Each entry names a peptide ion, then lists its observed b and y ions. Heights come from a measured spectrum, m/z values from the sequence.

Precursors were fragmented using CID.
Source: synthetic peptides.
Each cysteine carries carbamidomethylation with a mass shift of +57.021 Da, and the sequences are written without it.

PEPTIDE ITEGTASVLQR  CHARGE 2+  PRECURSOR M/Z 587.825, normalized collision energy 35
175.119 70 y1
215.139 210 b2
303.178 290 y2
344.182 50 b3
401.203 70 b4
416.262 819 y3
480.759 280 y9^2+
502.251 140 b5
515.330 410 y4
531.283 360 y10^2+
573.288 140 b6
602.362 999 y5
660.320 50 b7
673.399 819 y6
759.388 100 b8
774.447 290 y7
831.468 859 y8
872.472 60 b9
960.511 939 y9
1000.531 80 b10
1061.559 80 y10

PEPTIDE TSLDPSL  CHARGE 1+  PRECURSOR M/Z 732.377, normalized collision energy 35
219.134 20 y2
316.187 999 y3
417.198 210 b4
431.214 230 y4
514.251 110 b5
544.298 110 y5
601.283 230 b6
631.330 20 y6

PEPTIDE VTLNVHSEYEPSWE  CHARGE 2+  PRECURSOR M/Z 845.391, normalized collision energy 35
334.140 90 y2
421.172 30 y3
428.250 20 b4
518.225 609 y4
586.783 10 b10^2+
647.267 90 y5
664.378 20 b6
678.825 20 b12^2+
688.791 30 y11^2+
745.333 90 y12^2+
751.410 60 b7
771.865 460 b13^2+
795.857 40 y13^2+
810.330 50 y6
880.452 30 b8
1026.405 20 y8
1043.516 150 b9
1172.558 999 b10
1356.643 60 b12
1376.575 20 y11

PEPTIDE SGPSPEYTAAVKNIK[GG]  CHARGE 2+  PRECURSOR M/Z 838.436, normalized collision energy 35
261.156 300 y1
329.146 70 b4
374.240 180 y2
426.198 50 b5
479.788 20 y8^2+
488.283 220 y3
555.241 90 b6
561.319 10 y9^2+
594.798 40 b12^2+
616.378 999 y4
625.841 20 y10^2+
651.820 30 b13^2+
674.367 879 y11^2+
708.362 60 b14^2+
715.446 470 y5
718.304 180 b7
766.409 769 y13^2+
786.483 519 y6
794.920 140 y14^2+
819.352 190 b8
857.520 400 y7
890.389 130 b9
958.568 559 y8
961.426 190 b10
1060.495 519 b11
1121.631 330 y9
1188.589 120 b12
1250.674 70 y10
1302.632 90 b13
1347.727 709 y11
1415.717 769 b14
1434.759 70 y12

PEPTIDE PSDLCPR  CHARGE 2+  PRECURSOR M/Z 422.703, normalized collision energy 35
175.119 40 y1
185.092 160 b2
272.172 190 y2
273.147 20 y4^2+
300.119 210 b3
374.176 20 y6^2+
413.203 999 b4
432.202 290 y3
545.286 270 y4
573.234 70 b5
660.313 709 y5
747.345 569 y6

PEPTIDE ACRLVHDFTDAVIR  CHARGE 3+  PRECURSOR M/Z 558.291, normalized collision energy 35
175.119 40 y1
229.658 20 y4^2+
232.075 10 b2
288.203 30 y2
300.668 20 b5^2+
337.695 20 y6^2+
369.197 390 b6^2+
387.271 80 y3
388.176 60 b3
411.229 30 y7^2+
426.711 999 b7^2+
458.309 320 y4
468.743 30 y8^2+
500.245 679 b8^2+
501.260 150 b4
537.272 380 y9^2+
550.769 140 b9^2+
573.336 340 y5
586.807 50 y10^2+
600.329 430 b5
608.282 340 b10^2+
643.801 120 b11^2+
674.383 569 y6
693.335 170 b12^2+
721.399 50 y12^2+
737.388 120 b6
749.877 50 b13^2+
801.414 30 y13^2+
821.452 390 y7
852.414 40 b7
936.479 360 y8
999.483 10 b8
1073.537 10 y9

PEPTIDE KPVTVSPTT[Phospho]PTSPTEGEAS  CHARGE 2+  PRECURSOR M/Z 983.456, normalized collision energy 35
325.223 50 b3
363.151 20 y4
426.271 30 b4
492.194 60 y5
496.247 40 b9^2+
525.340 330 b5
593.241 40 y6
595.297 40 b11^2+
612.372 410 b6
638.813 20 b12^2+
687.339 150 b13^2+
690.294 999 y7
709.424 30 b7
737.863 60 b14^2+
777.326 340 y8
802.384 210 b15^2+
810.472 250 b8
830.895 110 b16^2+
878.374 140 y9
895.416 300 b17^2+
930.935 340 b18^2+
975.427 150 y10
991.486 90 b9
1088.539 20 b10
1156.441 80 y11
1189.586 140 b11
1257.488 20 y12
1276.618 569 b12
1354.541 350 y13
1373.671 10 b13
1441.573 280 y14
1474.719 40 b14
1540.641 30 y15
1603.761 90 b15
1641.689 40 y16
1660.783 20 b16
1740.758 20 y17

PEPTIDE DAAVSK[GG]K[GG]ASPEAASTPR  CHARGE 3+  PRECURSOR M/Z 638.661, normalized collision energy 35
187.071 60 b2
258.108 380 b3
272.172 30 y2
357.177 180 b4
373.219 40 y3
414.714 839 y8^2+
444.209 50 b5
458.230 190 y9^2+
460.251 180 y4
464.746 20 b7^2+
493.749 20 y10^2+
500.265 40 b8^2+
531.289 190 y5
543.781 110 b9^2+
592.307 20 b10^2+
602.326 300 y6
614.818 170 y11^2+
656.828 30 b11^2+
686.347 50 b6
692.347 50 b12^2+
727.865 60 b13^2+
731.368 170 y7
735.887 240 y12^2+
771.381 50 b14^2+
779.403 999 y13^2+
821.905 10 b15^2+
828.421 799 y8
828.937 589 y14^2+
864.455 200 y15^2+
899.974 50 y16^2+
915.453 150 y9
928.485 40 b7
986.490 60 y10
999.522 120 b8
1086.554 230 b9
1228.628 10 y11

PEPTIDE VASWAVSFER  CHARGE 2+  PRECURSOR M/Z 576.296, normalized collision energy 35
171.113 50 b2
175.119 20 y1
258.145 90 b3
304.162 80 y2
444.224 170 b4
447.727 30 y7^2+
451.230 310 y3
491.243 529 y8^2+
515.261 390 b5
526.762 30 y9^2+
538.262 999 y4
614.330 370 b6
637.330 869 y5
701.362 80 b7
708.367 929 y6
848.430 30 b8
894.447 250 y7
977.473 50 b9
981.479 679 y8
1052.516 50 y9

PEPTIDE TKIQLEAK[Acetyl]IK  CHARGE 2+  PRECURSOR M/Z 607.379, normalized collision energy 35
230.150 200 b2
260.197 30 y2
343.234 230 b3
430.302 80 y3
436.266 30 y7^2+
471.293 50 b4
477.785 20 b8^2+
492.808 30 y8^2+
501.340 180 y4
534.327 20 b9^2+
556.856 90 y9^2+
584.377 80 b5
630.382 240 y5
713.419 80 b6
743.466 370 y6
784.456 40 b7
871.525 589 y7
954.562 100 b8
984.609 999 y8
1067.646 170 b9